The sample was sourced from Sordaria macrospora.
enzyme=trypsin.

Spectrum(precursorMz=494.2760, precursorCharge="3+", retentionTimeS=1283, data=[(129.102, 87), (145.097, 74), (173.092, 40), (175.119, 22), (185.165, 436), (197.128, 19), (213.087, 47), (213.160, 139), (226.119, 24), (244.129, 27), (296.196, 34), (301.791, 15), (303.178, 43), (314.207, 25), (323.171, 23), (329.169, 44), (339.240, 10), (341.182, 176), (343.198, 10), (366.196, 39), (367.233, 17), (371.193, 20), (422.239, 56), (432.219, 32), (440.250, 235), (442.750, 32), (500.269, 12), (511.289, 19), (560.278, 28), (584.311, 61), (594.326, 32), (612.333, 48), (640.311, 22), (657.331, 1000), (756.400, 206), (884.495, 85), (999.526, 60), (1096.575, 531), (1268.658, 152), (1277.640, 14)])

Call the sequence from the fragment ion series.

The precursor ion at m/z 494.2760 carries charge 3+, so its neutral mass is 1479.806 Da.

y ladder from the C-terminus, baseline water + proton = 19.018:
y1 175.119: +156.101 = R
y 303.178: +128.059 = a gap that fits Q, or A + G (order open)
y 432.219: +129.041 = E
y 560.278: +128.059 = Q
y 657.331: +97.053 = P
y 756.400: +99.069 = V
y 884.495: +128.095 = K
y 999.526: +115.031 = D
y 1096.575: +97.049 = P
y 1268.658: +172.083 = a gap that fits A + T (order open)
From the final y ion to the full peptide (MH+): 212.16 = a gap that fits L/I + V (order open)

Start at 1.007 (a proton) and follow the b series from the N-terminus:
b2 213.160: +212.153 = a gap that fits L/I + V (order open)
b3 314.207: +101.047 = T

The complement of y 1096.575 lies 71.04 from b 314.207: A

The steps fix <212.153>TAPDKVPQE<128.059>R, where a mass stands for residues that they leave open.

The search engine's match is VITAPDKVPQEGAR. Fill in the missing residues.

Gap 212.153 -> VI (212.152)
Gap 128.059 -> GA (128.059)
Its calculated mass is 1479.805 Da, and the precursor gives 1479.806.

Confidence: secure
Fragment annotation: y1 175.119, y3 303.178, y4 432.219, y5 560.278, y6 657.331, y6^2 329.169, y7 756.400, y8 884.495, y8^2 442.750, y9 999.526, y9^2 500.269, y10 1096.575, y11^2 584.311, y12 1268.658, b2 213.160, b3 314.207, y6-NH3 640.311, b3-H2O 296.196, b4-H2O 367.233, a2 185.165, internal TA-CO 145.097, internal TA 173.092, internal VP 197.128, internal PD 213.087, internal PQ 226.119, internal DK 244.129, internal PDK 341.182, internal DKV 343.198, internal PDKV 440.250